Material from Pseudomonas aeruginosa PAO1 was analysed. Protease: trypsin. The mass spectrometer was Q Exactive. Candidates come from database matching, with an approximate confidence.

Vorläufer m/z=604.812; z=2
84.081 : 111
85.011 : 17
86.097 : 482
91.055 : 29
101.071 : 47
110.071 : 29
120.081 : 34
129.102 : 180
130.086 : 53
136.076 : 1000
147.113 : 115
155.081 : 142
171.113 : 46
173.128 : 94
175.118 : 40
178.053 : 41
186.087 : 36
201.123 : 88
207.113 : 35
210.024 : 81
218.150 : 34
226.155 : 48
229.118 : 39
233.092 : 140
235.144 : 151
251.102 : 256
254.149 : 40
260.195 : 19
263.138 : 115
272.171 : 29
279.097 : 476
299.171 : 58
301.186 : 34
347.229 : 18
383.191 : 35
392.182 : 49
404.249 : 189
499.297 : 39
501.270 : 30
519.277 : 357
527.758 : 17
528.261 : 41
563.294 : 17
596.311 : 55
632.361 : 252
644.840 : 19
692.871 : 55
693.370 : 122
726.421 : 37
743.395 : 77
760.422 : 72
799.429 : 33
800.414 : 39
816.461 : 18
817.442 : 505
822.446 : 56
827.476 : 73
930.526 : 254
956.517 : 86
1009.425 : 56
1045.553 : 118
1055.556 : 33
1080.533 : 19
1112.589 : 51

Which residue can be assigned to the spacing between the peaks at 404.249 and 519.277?
That is a gap of 115.028, so it matches asparagine (N) with deamidation (residue mass 115.027).

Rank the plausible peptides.
YDLGQLN(+0.98)GSLK (near certain, 99%)

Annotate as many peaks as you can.
84.081 → Imm-K-NH3
86.097 → Imm-L/I
101.071 → Imm-Q
129.102 → y1-H2O
130.086 → y1-NH3
136.076 → Imm-Y
147.113 → y1
171.113 → int LG
173.128 → int SL-CO
186.087 → int GQ
201.123 → int SL
229.118 → int DL
251.102 → a2
260.195 → y2
279.097 → b2
299.171 → int LGQ
347.229 → y3
392.182 → b3
404.249 → y4
501.270 → y5-H2O
519.277 → y5
632.361 → y6
743.395 → y7-NH3
760.422 → y7
799.429 → y8-H2O
800.414 → y8-NH3
817.442 → y8
930.526 → y9
1045.553 → y10

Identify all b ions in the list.
b2 and b3.